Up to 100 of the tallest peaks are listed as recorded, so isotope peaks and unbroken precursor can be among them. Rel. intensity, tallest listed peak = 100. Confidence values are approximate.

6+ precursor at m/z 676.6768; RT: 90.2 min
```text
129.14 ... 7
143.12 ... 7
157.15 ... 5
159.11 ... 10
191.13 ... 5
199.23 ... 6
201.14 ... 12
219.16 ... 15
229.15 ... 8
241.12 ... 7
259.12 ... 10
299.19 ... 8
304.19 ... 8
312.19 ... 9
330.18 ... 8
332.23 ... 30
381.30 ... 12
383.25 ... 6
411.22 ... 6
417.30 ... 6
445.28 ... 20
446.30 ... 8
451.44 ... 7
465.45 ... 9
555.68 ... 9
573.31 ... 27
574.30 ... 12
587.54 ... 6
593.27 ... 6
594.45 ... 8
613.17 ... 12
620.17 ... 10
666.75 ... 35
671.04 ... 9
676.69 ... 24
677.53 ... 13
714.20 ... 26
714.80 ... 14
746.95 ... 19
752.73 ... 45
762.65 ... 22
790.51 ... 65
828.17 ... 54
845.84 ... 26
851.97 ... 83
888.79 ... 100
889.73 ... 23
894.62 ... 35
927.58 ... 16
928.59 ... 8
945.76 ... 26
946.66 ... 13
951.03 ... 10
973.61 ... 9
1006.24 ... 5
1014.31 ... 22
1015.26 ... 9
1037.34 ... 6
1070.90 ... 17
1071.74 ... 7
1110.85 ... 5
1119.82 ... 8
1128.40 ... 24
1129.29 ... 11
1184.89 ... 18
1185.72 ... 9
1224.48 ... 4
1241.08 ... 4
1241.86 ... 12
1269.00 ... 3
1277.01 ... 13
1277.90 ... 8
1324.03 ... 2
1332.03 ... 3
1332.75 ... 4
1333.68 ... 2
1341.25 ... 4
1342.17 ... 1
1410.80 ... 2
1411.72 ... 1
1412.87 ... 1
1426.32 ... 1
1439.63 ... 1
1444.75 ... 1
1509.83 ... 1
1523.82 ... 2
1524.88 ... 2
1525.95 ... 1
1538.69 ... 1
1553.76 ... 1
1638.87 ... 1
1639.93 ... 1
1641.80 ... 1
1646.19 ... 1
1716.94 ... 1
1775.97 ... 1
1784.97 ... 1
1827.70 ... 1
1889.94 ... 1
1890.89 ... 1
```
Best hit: M(ox)ALIQMGSVEEAVQALIDLHNHDLGENHHLRVSFSK (confidence 99%)
Mods: oxidation on M1
Theoretical neutral mass: 4054.0153 Da
Backbone bonds with an ion: 21 of 35
Taxon: Homo sapiens
Peaks accounted for:
  381.30 y3 +FSK
  973.61 y8
  1110.85 y9 +H
  613.17 y10²⁺ +N
  1410.80 y12 +GE
  762.65 y13²⁺ +L
  1775.97 y15 +HD
  888.79 y15²⁺
  945.76 y16²⁺ +N
  1014.31 y17²⁺ +H
  1070.90 y18²⁺ +L
  714.20 y18³⁺
  1128.40 y19²⁺ +D
  752.73 y19³⁺
  1184.89 y20²⁺ +I
  790.51 y20³⁺
  1241.08 y21²⁺ +L
  828.17 y21³⁺
  1277.01 y22²⁺ +A
  894.62 y23³⁺ +Q
  927.58 y24³⁺ +V
  951.03 y25³⁺ +A
  219.16 b2 +M(ox)A
  332.23 b3 +L
  445.28 b4 +I
  573.31 b5 +Q
  129.14 y1-H2O
  201.14 b2-H2O
  1006.24 b19-H2O²⁺
  304.19 a3
  417.30 a4
  446.30 b4 isotope
  574.30 b5 isotope
  1411.72 y12 isotope

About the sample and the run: The origin of the sample is Homo sapiens. The sample: strain: HEK293T; material: cells; extract: GFP-Trap immunoprecipitate, on-bead tryptic digest. enzyme=trypsin. The instrument was Orbitrap Fusion, and the fragmentation method was HCD. Expect fragment mass errors of up to 0.5 m/z.